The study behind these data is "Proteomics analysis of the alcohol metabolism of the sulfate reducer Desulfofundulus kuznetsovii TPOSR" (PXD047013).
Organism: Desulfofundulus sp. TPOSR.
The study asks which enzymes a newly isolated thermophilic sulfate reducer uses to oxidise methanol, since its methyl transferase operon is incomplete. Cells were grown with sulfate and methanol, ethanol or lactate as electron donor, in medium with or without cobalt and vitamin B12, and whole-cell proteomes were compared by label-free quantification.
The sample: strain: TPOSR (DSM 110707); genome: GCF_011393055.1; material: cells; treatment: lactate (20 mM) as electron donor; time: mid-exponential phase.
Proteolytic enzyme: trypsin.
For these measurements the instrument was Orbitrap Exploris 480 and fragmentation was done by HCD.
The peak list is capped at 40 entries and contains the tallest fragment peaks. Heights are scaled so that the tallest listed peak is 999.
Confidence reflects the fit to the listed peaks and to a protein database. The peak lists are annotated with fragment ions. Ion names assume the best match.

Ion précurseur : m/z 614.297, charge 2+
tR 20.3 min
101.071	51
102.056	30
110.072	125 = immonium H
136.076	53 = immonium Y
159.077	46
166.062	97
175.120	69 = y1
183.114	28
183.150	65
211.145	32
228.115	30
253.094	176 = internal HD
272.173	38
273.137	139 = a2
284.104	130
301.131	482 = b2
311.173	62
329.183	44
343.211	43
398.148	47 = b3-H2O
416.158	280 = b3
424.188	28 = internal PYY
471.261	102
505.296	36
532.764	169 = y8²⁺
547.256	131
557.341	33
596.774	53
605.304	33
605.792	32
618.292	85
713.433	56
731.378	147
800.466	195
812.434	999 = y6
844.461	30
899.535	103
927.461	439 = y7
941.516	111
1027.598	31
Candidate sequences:
  YHDPYYLTR [0.99]
Share of listed intensity explained: 62%
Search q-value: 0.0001
Protein match: 4Fe-4S dicluster domain-containing protein (SAMN02745219_00970, A0A1M6DMA9)
Position in protein: 111-119
Stretches of unproven order: P4-T8
Another precursor seems to contribute: VTQVSVGPAITR [z=2] - b3 329.18, y5 557.34, y7 713.43, y8 800.47, y9 899.54, y10 1027.60